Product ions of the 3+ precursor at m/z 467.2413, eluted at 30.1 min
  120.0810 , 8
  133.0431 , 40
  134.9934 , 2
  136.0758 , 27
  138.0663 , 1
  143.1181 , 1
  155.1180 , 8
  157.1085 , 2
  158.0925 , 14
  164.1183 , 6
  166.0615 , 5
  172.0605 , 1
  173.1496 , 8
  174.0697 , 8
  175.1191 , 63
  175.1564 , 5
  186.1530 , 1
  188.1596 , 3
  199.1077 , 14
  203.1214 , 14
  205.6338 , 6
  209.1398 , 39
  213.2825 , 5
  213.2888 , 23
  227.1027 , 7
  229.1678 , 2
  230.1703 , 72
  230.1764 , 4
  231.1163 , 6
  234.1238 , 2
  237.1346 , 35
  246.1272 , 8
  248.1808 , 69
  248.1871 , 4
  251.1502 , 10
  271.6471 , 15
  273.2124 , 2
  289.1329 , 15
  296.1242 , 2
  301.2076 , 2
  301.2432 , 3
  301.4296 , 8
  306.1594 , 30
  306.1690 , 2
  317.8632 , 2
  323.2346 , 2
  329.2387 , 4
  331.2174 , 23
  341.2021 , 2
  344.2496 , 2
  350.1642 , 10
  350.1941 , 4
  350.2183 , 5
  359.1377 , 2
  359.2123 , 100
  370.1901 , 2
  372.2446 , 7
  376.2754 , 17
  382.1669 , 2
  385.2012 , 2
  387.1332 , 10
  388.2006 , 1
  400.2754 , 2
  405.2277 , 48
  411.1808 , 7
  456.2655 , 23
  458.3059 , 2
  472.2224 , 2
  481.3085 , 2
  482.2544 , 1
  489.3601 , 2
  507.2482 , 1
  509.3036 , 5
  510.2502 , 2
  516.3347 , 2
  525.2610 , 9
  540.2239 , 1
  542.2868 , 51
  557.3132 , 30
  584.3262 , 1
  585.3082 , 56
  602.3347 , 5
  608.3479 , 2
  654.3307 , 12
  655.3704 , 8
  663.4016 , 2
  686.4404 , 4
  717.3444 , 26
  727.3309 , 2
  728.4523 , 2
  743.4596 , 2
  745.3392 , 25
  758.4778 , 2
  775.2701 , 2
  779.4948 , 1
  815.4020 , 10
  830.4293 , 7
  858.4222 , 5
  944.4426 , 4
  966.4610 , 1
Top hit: (+229.16)-EPEC(+57.02)IHVMR (confident, 99%)
Elemental formula: C56[13C]4H99N16[15N]O17S2; Precursor error: +5.0 ppm; Intensity explained: 71%; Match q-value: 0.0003; Protein match: Heat shock 70 kDa protein 12A (Hspa12a, Q8K0U4); Position in protein: 77-85; Species: Mus musculus; Neutral mass: 1398.702 Da; Residues the ladder does not order: none
Fragment ions: [(133.0431, "imm(C(cam))"), (157.1085, "y1-H2O+"), (158.0925, "y1-NH3+"), (175.1191, "y1+"), (199.1077, "int. PE-CO"), (203.1214, "int. VM-CO"), (209.1398, "int. HV-CO"), (227.1027, "int. PE"), (230.1703, "tag ion"), (231.1163, "int. VM"), (237.1346, "int. HV"), (251.1502, "int. IH"), (271.6471, "y4++"), (289.1329, "y2-NH3+"), (306.1594, "y2+"), (331.2174, "a1+"), (350.2183, "int. IHV"), (359.2123, "b1+"), (387.1332, "int. PEC(+57.02)"), (388.2006, "y3-NH3+"), (405.2277, "y3+"), (411.1808, "int. C(+57.02)IH"), (456.2655, "b2+"), (510.2502, "int. C(+57.02)IHV"), (525.2610, "y4-NH3+"), (540.2239, "int. EC(+57.02)IH"), (542.2868, "y4+"), (557.3132, "a3+"), (585.3082, "b3+"), (655.3704, "y5+"), (717.3444, "a4+"), (727.3309, "b4-H2O+"), (745.3392, "b4+"), (815.4020, "y6+"), (830.4293, "a5+"), (858.4222, "b5+"), (944.4426, "y7+")]

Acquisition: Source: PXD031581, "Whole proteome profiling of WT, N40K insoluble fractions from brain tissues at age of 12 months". This one is from Mus musculus. Insoluble proteome of hippocampus from 12-month-old wild-type and N40K transgenic mice (splicing-related Alzheimer's disease model) was profiled to find protein changes in insoluble fractions. Samples were TMT-multiplexed and fractionated by basic pH reverse-phase chromatography before LC-MS/MS. Conditions of this sample: run type: fraction series; material: hippocampus; time: 12 months of age; extract: RIPA-insoluble fraction (8 M urea, 2% SDS); tmt mix: wild type and N40K transgenic; fraction: 29. The digesting enzyme was trypsin. The peptide ions were fragmented by HCD; the mass spectrometer was Q Exactive HF.